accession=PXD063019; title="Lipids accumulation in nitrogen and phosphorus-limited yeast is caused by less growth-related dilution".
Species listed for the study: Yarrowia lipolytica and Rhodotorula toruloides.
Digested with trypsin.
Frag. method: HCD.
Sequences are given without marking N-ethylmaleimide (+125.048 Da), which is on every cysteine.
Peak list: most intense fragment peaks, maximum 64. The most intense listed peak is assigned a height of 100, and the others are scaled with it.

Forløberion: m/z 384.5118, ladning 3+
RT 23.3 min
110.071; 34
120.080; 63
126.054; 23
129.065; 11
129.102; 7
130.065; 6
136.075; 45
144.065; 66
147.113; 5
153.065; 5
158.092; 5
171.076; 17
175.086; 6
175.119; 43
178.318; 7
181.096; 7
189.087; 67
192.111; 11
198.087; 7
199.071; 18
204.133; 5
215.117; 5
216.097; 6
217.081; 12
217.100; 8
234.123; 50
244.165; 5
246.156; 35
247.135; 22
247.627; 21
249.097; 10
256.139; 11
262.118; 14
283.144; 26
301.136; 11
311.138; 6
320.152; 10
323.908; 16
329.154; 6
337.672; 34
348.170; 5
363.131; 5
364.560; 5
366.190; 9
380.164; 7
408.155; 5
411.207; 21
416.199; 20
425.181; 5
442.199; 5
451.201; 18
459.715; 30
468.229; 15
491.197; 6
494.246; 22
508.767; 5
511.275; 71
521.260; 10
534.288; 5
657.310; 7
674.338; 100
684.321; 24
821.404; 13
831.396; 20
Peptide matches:
  DTNFYQHAR	99%
Modifications: none
Calculated mass: 1150.5156 Da
Mass error: -1.7 ppm
Intensity explained: 67%
Residues the ladder does not order: D1-T2
Explained peaks: 110.07 imm. H | 120.08 imm. F | 136.08 imm. Y | 158.09 y1-NH3+ | 175.12 y1+ | 189.09 a2+ | 192.11 y3++ | 198.09 TN-H2O internal | 199.07 b2-H2O+ | 216.10 TN internal | 217.08 b2+ | 234.12 NF-CO internal | 246.16 y2+ | 247.63 y4-NH3++ | 256.14 y4++ | 262.12 NF internal | 283.14 FY-CO internal | 311.14 FY internal | 329.15 y5-NH3++ | 337.67 y5++ | 366.19 y3-NH3+ | 411.21 y6++ | 425.18 NFY internal | 459.72 y7-NH3++ | 468.23 y7++ | 494.25 y4-NH3+ | 511.28 y4+ | 657.31 y5-NH3+ | 674.34 y5+ | 821.40 y6+